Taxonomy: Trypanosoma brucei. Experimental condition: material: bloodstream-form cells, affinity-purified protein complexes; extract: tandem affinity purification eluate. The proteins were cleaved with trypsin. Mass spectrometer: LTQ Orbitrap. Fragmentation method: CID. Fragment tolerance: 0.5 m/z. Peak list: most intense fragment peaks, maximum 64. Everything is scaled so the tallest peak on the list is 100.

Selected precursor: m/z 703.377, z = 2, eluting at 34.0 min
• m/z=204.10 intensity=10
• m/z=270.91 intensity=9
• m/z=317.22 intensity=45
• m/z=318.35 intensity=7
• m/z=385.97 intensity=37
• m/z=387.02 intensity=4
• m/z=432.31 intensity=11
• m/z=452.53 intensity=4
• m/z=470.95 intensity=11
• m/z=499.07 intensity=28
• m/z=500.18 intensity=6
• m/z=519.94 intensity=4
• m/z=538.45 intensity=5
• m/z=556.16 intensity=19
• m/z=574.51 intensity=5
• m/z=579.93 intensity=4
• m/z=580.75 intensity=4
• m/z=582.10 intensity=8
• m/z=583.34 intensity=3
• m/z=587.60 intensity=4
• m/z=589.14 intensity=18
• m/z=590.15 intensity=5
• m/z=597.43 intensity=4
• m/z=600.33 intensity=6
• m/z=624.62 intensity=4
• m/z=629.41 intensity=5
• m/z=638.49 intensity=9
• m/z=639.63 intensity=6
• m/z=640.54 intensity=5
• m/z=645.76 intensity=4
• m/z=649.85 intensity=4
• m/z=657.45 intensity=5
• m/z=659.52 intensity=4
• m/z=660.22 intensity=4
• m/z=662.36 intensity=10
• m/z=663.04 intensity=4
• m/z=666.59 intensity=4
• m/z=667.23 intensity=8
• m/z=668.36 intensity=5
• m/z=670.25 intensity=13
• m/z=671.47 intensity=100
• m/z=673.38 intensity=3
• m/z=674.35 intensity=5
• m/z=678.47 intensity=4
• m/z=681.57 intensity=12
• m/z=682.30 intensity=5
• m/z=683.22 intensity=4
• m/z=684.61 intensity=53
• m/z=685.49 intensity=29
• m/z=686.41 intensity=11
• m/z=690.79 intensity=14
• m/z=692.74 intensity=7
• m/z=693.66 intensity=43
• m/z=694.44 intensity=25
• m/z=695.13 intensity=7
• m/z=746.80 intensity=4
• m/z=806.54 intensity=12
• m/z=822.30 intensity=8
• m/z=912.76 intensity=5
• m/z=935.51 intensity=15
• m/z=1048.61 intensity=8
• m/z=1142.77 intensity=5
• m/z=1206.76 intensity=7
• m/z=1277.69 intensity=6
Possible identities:
  KASALEINM[+15.9949]VASR (0.99)
Modifications: oxidation on M9
Molecular formula: C58H104N18O20S
Calculated mass: 1404.7395 Da
Share of listed intensity explained: 9%
Cleavages seen: 6 of 12
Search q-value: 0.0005
Species: Trypanosoma brucei
Precursor neutral mass: 1404.739 Da
Order not fixed by the main ion series: S3-A4, I7-M9, V10-R13
Fragment matches: 432.31 [y4+]; 600.33 [b6+]; 806.54 [y7+]; 935.51 [y8+]; 1048.61 [y9+]; 1206.76 [y11+]; 1277.69 [y12+]